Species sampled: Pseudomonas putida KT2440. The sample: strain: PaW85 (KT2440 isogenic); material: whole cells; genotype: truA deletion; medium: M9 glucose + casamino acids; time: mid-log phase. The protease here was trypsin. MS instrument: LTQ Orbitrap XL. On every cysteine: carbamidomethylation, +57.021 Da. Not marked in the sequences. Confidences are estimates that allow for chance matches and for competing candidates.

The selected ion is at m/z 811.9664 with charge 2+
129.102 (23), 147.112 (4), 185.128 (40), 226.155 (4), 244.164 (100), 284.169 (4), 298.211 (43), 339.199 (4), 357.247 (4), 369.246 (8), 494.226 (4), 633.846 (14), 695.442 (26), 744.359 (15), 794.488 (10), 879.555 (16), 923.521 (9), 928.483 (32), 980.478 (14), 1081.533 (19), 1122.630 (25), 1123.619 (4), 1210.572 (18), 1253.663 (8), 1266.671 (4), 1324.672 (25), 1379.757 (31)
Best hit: KYSDHIALPIQLPK
Estimated probability: 90%
Modifications: none
Formula: C76H123N19O20
Calculated mass: 1621.9192 Da
Precursor mass error: -0.6 ppm
Share of listed intensity explained: 72%
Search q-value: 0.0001
Measured neutral mass: 1621.918 Da
Stretches of unproven order: K1-D4, H5-I6, A7-L8, P9-Q11
Fragment annotation: 147.112 (y(1)) | 244.164 (y(2)) | 357.247 (y(3)) | 695.442 (y(6)) | 879.555 (y(8)) | 494.226 (b(4)) | 744.359 (b(6)) | 928.483 (b(8)) | 1266.671 (b(11)) | 633.846 (b(11)++) | 1379.757 (b(12)) | 129.102 (y(1)-H2O) | 226.155 (y(2)-H2O) | 185.128 (IA internal) | 298.211 (IAL internal) | 339.199 (PIQ internal)